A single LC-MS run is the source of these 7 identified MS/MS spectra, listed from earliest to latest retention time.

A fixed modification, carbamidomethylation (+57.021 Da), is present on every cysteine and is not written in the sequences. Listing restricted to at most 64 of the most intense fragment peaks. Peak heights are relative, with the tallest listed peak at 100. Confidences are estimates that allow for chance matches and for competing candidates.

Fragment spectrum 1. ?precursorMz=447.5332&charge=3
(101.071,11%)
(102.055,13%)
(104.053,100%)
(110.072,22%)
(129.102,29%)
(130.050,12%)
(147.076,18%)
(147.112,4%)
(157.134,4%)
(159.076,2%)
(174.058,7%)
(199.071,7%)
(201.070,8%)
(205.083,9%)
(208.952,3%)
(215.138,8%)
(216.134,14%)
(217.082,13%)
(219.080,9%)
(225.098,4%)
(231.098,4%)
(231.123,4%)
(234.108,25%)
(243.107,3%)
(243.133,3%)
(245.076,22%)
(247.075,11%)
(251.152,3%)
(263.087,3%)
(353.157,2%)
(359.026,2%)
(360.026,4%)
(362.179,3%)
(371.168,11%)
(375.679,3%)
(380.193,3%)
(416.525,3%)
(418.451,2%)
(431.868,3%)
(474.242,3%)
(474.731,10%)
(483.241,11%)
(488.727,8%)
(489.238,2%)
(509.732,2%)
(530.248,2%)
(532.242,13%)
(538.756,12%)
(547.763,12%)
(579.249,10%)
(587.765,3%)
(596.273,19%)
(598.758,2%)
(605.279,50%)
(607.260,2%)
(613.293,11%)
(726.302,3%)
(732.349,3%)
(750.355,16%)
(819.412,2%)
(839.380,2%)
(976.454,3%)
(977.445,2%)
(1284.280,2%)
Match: MDESKHEIHSQ
Confidence in the match: good
Organism: Homo sapiens
Marked peaks:
104.053,immonium M
605.279,y(10)++
234.108,y(2)
110.072,immonium H
245.076,internal-DE
596.273,y(5)-NH3
147.076,y(1)
750.355,y(6)
216.134,internal-SK
217.082,y(2)-NH3
102.055,immonium E
547.763,y(9)++
130.050,y(1)-NH3
538.756,y(9)-H2O++
483.241,y(8)++
101.071,immonium Q
613.293,y(5)
371.168,y(3)
247.075,b(2)
474.731,y(8)-NH3++
219.080,a(2)
215.138,internal-EI-CO
225.098,internal-HS
474.242,y(8)-H2O++
251.152,internal-IH
380.193,internal-HEI
732.349,y(6)-H2O
362.179,internal-HEI-H2O
243.133,internal-EI
375.679,y(6)++
353.157,y(3)-H2O

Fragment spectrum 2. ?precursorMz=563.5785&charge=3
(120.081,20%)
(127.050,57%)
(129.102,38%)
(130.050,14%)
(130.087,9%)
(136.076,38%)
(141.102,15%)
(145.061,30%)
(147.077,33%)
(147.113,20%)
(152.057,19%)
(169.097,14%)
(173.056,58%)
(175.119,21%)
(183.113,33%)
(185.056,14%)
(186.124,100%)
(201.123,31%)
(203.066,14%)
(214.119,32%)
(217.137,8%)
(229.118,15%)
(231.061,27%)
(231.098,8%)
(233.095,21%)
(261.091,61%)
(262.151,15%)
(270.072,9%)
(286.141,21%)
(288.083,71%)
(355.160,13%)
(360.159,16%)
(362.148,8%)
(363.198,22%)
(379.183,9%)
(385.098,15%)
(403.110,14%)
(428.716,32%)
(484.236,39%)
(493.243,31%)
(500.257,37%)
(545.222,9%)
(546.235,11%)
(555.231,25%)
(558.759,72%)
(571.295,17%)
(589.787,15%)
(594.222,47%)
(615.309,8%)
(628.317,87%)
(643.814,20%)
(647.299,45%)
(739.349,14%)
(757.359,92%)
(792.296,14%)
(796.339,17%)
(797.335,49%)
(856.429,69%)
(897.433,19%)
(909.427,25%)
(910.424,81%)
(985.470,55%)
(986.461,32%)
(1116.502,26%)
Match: GDDN(deam)GLMEVEGAHTSR
Confidence in the match: firm
Organism: Homo sapiens
Marked peaks:
757.359,y(7)
628.317,y(6)
558.759,y(10)++
288.083,b(3)
856.429,y(8)
261.091,internal-ME
173.056,b(2)
985.470,y(9)
484.236,y(9)-H2O++
500.257,y(4)
428.716,y(8)++
493.243,y(9)++
201.123,internal-EV-CO
145.061,a(2)
231.061,internal-DD
1116.502,y(10)
363.198,y(3)
286.141,internal-N(deam)GL
233.095,internal-ME-CO
175.119,y(1)
643.814,y(12)++
571.295,y(5)
360.159,internal-MEV
262.151,y(2)
385.098,b(4)-H2O
229.118,internal-EV
739.349,y(7)-H2O
403.110,b(4)
203.066,internal-DD-CO
270.072,b(3)-H2O
379.183,y(7)++

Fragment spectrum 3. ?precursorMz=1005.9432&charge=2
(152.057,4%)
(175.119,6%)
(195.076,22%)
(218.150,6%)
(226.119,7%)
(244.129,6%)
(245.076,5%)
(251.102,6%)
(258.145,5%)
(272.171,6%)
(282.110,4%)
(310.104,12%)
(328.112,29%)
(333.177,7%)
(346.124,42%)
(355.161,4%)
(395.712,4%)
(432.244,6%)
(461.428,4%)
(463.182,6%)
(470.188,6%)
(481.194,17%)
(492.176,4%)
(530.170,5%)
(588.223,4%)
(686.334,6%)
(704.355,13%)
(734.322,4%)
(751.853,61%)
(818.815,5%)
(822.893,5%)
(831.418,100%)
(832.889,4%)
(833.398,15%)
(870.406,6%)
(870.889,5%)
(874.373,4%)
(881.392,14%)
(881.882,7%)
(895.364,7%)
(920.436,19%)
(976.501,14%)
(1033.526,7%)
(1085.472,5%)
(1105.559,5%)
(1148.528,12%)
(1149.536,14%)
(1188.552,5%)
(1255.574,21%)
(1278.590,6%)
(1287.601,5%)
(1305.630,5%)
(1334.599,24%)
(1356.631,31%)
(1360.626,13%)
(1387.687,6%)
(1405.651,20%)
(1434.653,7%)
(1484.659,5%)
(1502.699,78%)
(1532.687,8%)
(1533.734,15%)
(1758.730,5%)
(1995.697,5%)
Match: ETDYPAGEDLSESGQVDKA
Confidence in the match: firm
Organism: Homo sapiens
Marked peaks:
1502.699,y(15)
751.853,y(15)++
346.124,b(3)
328.112,b(3)-H2O
1334.599,y(13)
1405.651,y(14)
920.436,y(9)
833.398,y(8)
1149.536,y(11) M+1
704.355,y(7)
1148.528,y(11)
333.177,y(3)
881.882,y(17)-H2O++
226.119,internal-PAG
1033.526,y(10)
218.150,y(2)
244.129,internal-DK
470.188,internal-PAGED
432.244,y(4)
686.334,y(7)-H2O
1484.659,y(15)-H2O
245.076,internal-ED
355.161,internal-PAGE
588.223,b(5)-H2O

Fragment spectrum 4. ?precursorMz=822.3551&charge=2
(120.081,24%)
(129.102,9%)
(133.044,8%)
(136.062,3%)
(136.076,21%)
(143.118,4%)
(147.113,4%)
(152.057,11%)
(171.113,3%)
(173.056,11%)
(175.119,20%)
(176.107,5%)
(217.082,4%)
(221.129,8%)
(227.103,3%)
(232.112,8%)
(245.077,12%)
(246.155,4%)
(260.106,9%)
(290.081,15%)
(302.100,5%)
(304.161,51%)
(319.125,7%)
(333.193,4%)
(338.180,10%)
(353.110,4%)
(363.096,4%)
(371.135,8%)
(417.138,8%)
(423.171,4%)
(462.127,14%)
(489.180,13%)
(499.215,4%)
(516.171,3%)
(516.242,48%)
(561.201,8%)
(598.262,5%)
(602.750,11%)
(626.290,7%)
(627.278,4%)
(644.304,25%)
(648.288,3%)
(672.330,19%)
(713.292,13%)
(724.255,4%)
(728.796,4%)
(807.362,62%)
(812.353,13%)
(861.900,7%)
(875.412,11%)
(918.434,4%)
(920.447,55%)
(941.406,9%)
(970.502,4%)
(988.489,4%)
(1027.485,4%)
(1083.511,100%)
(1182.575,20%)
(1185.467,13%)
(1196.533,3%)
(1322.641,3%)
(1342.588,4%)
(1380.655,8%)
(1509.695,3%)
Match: GDECVYLYQPDER
Confidence in the match: firm
Organism: Homo sapiens
Marked peaks:
1083.511,y(8)
807.362,y(6)
920.447,y(7)
304.161,y(2)
516.242,y(4)
644.304,y(5)
136.076,immonium Y
1182.575,y(9)
175.119,y(1)
290.081,internal-EC
462.127,b(4)
245.077,internal-DE
173.056,b(2)
260.106,internal-CV
232.112,internal-CV-CO
561.201,b(5)
133.044,immonium C(cam)
626.290,y(5)-H2O
302.100,b(3)
423.171,internal-CVY
217.082,internal-DE-CO
1342.588,y(10)
627.278,y(5)-NH3
499.215,y(4)-NH3
724.255,b(6)

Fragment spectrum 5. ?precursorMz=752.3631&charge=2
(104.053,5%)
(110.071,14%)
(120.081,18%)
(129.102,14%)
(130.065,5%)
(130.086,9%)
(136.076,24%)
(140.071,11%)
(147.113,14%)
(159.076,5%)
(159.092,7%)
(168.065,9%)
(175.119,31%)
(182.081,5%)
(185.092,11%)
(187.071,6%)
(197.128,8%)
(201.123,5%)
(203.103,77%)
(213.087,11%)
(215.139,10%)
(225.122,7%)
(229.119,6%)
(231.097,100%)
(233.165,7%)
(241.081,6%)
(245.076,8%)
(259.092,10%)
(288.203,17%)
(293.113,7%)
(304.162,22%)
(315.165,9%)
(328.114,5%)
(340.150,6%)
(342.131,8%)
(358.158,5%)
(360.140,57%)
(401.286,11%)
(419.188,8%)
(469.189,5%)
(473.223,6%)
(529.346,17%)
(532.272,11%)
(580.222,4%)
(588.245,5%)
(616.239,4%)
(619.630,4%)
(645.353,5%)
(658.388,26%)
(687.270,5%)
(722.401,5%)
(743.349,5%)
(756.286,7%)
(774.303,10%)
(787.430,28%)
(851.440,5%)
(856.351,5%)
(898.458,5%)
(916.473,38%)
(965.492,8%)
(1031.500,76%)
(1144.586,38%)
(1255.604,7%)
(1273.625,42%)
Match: TEELDEEEQLLR
Confidence in the match: firm
Organism: Homo sapiens
Marked peaks:
231.097,b(2)
203.103,a(2)
1031.500,y(8)
360.140,b(3)
1273.625,y(10)
1144.586,y(9)
916.473,y(7)
175.119,y(1)
787.430,y(6)
658.388,y(5)
288.203,y(2)
529.346,y(4)
401.286,y(3)
213.087,b(2)-H2O
259.092,internal-EE
245.076,internal-DE
342.131,b(3)-H2O
1255.604,y(10)-H2O
340.150,internal-ELD-H2O
241.081,internal-EE-H2O
473.223,b(4)
229.119,internal-LD
898.458,y(7)-H2O
743.349,parent-H2O++
201.123,internal-LD-CO
588.245,b(5)
358.158,internal-ELD

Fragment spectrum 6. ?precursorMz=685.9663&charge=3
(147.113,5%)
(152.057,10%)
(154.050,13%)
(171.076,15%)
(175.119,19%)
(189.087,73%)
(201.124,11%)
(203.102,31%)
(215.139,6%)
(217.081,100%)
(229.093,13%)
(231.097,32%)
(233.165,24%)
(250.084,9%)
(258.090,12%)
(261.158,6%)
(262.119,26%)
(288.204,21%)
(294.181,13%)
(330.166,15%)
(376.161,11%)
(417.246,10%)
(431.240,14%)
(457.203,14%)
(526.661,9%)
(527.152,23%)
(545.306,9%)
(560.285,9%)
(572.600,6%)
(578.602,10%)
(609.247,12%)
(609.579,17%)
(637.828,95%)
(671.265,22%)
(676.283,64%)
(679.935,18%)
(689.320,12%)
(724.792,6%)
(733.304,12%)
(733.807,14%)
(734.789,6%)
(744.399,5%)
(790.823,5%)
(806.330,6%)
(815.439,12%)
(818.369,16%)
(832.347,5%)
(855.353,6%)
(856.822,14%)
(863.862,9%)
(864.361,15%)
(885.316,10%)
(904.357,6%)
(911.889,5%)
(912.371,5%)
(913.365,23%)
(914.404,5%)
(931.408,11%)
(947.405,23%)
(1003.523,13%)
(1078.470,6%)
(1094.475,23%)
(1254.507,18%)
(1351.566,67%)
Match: SEIFNNPCFEEEEHFK
Confidence in the match: firm
Organism: Homo sapiens
Marked peaks:
217.081,b(2)
189.087,a(2)
1351.566,y(10)
676.283,y(10)++
262.119,internal-FN
233.165,internal-IF-CO
1094.475,y(8)
947.405,y(7)
1254.507,y(9)
818.369,y(6)
864.361,y(13)++ M+1
330.166,b(3)
431.240,y(3)
733.807,y(11)++ M+1
294.181,y(2)
229.093,internal-NN
258.090,internal-PC
689.320,y(5)
733.304,y(11)++
376.161,internal-FNN
863.862,y(13)++
560.285,y(4)
261.158,internal-IF
724.792,y(11)-NH3++
855.353,y(13)-NH3++
147.113,y(1)
911.889,y(14)-NH3++

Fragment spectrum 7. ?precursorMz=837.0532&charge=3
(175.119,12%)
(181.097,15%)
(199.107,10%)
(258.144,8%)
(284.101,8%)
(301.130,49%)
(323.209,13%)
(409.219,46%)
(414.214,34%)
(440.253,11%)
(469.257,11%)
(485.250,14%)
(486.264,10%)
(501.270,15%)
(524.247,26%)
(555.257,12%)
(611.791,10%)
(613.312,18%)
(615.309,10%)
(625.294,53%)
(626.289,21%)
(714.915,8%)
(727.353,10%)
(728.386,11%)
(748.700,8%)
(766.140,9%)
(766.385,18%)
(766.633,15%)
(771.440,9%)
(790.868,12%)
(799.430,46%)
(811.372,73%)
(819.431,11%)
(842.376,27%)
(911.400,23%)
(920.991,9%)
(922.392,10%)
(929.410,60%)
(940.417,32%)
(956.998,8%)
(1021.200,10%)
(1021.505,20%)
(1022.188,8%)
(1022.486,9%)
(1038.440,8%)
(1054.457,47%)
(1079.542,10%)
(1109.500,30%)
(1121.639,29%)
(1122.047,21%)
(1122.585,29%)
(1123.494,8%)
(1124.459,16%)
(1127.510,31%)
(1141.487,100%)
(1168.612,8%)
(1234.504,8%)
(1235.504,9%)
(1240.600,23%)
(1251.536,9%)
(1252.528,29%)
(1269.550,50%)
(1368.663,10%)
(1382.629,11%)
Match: YHIAQNDSPTLQSNEWTDSFR
Confidence in the match: firm
Organism: Homo sapiens
Marked peaks:
1141.487,y(9)
811.372,y(6)
929.410,b(8)
625.294,y(5)
1269.550,y(10)
301.130,b(2)
1054.457,y(8)
409.219,y(3)
414.214,b(3)
940.417,y(7)
1127.510,b(10)
1109.500,b(10)-H2O
1252.528,y(10)-NH3
842.376,b(7)
524.247,y(4)
1240.600,b(11)
911.400,b(8)-H2O
613.312,b(5)
1124.459,y(9)-NH3
181.097,internal-PT-H2O
485.250,b(4)
790.868,y(13)++
175.119,y(1)
555.257,b(10)-H2O++
1382.629,y(11)
440.253,internal-PTLQ
199.107,internal-PT
611.791,b(11)-H2O++
727.353,b(6)
1368.663,b(12)
1251.536,y(10)-H2O
Likely co-fragmented peptide: RLTDELAPPKPPLPEGEVPPPRPPPPEEKDEEFPEQK (5+, m/z 837.24): b(4) 486.264, y(4) 501.270, b(5) 615.309, b(7) 799.430

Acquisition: The sample is from Homo sapiens. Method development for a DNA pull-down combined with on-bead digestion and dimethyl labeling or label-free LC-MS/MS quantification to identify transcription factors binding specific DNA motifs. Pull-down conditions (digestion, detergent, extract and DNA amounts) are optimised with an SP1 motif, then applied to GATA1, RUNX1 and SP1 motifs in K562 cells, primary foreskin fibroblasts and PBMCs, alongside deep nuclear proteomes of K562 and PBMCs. Frag. method: HCD.